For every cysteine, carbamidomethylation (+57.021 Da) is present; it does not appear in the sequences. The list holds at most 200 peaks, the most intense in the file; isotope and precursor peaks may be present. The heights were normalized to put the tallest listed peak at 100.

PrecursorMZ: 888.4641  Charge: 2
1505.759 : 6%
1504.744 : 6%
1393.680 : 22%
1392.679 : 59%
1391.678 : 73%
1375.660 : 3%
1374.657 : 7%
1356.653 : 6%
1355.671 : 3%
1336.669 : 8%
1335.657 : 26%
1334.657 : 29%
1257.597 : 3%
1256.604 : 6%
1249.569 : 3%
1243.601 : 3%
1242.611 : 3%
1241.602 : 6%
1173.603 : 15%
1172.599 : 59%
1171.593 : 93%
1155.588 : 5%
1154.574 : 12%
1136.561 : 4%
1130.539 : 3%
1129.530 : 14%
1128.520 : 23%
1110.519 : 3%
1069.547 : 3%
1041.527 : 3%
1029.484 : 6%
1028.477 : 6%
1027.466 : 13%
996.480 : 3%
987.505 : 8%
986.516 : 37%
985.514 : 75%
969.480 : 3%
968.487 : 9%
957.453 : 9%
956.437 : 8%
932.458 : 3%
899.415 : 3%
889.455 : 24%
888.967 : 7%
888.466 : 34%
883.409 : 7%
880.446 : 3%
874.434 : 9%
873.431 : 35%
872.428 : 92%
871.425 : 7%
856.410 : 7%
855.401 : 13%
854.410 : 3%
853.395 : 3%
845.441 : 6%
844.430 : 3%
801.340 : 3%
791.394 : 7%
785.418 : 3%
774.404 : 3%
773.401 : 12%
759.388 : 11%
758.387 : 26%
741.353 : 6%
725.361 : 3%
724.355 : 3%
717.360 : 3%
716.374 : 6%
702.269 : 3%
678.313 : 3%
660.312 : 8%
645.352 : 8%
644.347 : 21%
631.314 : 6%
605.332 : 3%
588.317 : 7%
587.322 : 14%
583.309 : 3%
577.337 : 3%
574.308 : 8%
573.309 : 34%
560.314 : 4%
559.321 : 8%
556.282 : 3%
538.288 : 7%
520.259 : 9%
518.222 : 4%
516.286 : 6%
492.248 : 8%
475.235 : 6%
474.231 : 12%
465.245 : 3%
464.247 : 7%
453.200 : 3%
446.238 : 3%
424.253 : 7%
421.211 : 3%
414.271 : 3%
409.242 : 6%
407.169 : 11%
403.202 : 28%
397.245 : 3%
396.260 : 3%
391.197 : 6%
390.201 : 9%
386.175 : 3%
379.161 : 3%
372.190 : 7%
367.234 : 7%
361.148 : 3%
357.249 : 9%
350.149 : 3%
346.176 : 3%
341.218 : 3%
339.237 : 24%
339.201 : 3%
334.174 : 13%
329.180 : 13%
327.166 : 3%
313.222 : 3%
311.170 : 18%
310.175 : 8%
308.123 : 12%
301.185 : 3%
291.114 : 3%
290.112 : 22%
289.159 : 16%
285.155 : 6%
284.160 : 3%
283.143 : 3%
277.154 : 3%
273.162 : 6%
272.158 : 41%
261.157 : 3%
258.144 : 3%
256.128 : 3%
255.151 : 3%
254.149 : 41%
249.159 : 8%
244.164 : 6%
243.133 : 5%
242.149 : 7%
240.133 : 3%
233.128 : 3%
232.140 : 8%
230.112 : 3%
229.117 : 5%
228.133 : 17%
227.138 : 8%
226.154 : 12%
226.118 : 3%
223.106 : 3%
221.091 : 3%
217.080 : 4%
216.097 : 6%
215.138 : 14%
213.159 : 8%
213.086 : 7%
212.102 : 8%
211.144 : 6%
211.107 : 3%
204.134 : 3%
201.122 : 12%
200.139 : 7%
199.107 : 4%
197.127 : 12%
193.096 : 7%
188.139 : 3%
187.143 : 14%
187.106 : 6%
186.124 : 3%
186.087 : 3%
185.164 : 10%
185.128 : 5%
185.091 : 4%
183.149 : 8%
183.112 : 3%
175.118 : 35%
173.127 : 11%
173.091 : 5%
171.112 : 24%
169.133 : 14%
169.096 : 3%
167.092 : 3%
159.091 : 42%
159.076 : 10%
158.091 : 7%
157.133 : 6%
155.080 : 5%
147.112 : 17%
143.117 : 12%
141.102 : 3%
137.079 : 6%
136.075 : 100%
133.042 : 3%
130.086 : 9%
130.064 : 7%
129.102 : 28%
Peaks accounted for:
- 175.118: y1+ +R
- 232.140: y2+ +G
- 289.159: y3+ +G
- 403.202: y4+ +N
- 516.286: y5+ +I
- 573.309: y6+ +G
- 644.347: y7+ +A
- 758.387: y8+ +N
- 872.428: y9+ +N
- 985.514: y10+ +I
- 1171.593: y11+ +W
- 1334.657: y12+ +Y
- 1391.678: y13+ +G
- 1504.744: y14+ +I
- 171.112: b2+ +LG
- 272.158: b3+ +T
- 605.332: b6+ +IGY
- 158.091: y1-NH3+
- 386.175: y4-NH3+
- 556.282: y6-NH3+
- 741.353: y8-NH3+
- 855.401: y9-NH3+
- 968.487: y10-NH3+
- 1154.574: y11-NH3+
- 1374.657: y13-NH3+
- 254.149: b3-H2O+
- 367.234: b4-H2O+
- 424.253: b5-H2O+
- 587.322: b6-H2O+
- 773.401: b7-H2O+
- 143.117: a2+
- 244.164: a3+
- 159.076: GT internal
- 186.087: NA internal
- 187.143: TI-CO internal
- 193.096: GY-CO internal
- 197.127: TI-H2O internal
- 200.139: IN-CO internal
- 215.138: TI internal
- 221.091: GY internal
- 228.133: IN internal
- 242.149: AGI internal
- 285.155: GIN internal
- 329.180: GTIG internal
- 334.174: IGY internal
- 350.149: YW internal
- 407.169: GYW internal
- 136.075: immonium Y
- 159.091: immonium W
- 137.079: immonium Y 13C
- 255.151: b3-H2O+ 13C
- 273.162: b3+ 13C
- 574.308: y6+ 13C
- 645.352: y7+ 13C
- 759.388: y8+ 13C
- 774.404: b7-H2O+ 13C
- 856.410: y9-NH3+ 13C
- 873.431: y9+ 13C
- 874.434: y9+ 13C2
- 986.516: y10+ 13C
- 1172.599: y11+ 13C
- 1173.603: y11+ 13C2
- 1335.657: y12+ 13C
- 1336.669: y12+ 13C2
- 1375.660: y13-NH3+ 13C
- 1392.679: y13+ 13C
- 1393.680: y13+ 13C2
- 1505.759: y14+ 13C
Peptide call: LGTIGYWINNAGINGGR
Reliability: very strong, 99%
Chemical formula: C79H122N24O23
Calculated mass: 1774.9115 Da
Precursor error: +1.2 ppm
Share of listed intensity explained: 63%
Protein's organism: Phaeodactylum tricornutum
Measured neutral mass: 1774.914 Da

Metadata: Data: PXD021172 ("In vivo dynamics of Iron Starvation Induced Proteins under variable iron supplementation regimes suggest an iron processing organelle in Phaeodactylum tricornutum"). Sample species: Phaeodactylum tricornutum. Experimental condition: material: cells. Protein digestion was performed with trypsin. The mass spectrometer used for acquisition was Q Exactive Plus.